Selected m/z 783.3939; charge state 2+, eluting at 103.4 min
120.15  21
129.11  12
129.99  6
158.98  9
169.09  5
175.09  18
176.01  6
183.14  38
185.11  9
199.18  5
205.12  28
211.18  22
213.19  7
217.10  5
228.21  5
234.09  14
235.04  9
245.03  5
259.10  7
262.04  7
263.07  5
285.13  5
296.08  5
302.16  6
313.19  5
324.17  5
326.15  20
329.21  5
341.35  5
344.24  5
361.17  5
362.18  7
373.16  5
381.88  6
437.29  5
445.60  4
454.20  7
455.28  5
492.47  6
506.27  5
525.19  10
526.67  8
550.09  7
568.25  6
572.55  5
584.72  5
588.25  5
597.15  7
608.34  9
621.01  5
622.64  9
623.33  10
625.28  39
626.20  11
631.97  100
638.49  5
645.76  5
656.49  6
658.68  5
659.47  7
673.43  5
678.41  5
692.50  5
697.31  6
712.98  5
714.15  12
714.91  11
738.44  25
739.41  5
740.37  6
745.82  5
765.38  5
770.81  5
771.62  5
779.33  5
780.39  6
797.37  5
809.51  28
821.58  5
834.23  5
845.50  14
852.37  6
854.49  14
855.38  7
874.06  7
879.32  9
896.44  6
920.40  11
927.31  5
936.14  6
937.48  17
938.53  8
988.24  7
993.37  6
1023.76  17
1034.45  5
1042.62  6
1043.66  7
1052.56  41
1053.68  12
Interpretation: FGVPIDQALGMFDR [0.99]
Mods: none | Chemical formula: C71H108N18O20S | Calculated monoisotopic mass: 1564.7708 Da | Cleavages seen: 10 of 13 | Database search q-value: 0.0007 | Source protein: Diaminopimelate decarboxylase (lysA, A0A147HWL6)
Fragment annotation: 175.09 is y_1, 437.29 is y_3, 568.25 is y_4, 625.28 is y_5, 738.44 is y_6, 809.51 is y_7, 937.48 is y_8, 1052.56 is y_9, 631.97 is y_11++, 205.12 is b_2, 608.34 is y_5-NH3, 920.40 is y_8-NH3, 1034.45 is y_9-H2O, 740.37 is b_7-NH3, 373.16 is a_4, 626.20 is y_5 isotope, 938.53 is y_8 isotope, 1053.68 is y_9 isotope

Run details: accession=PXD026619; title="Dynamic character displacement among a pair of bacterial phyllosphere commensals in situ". The study covers Rhizobium sp. Leaf68 and Sphingomonas sp. Leaf257. Digested with trypsin. Instrument: Orbitrap Fusion, HCD. Fragment m/z values are accurate only to about 0.5.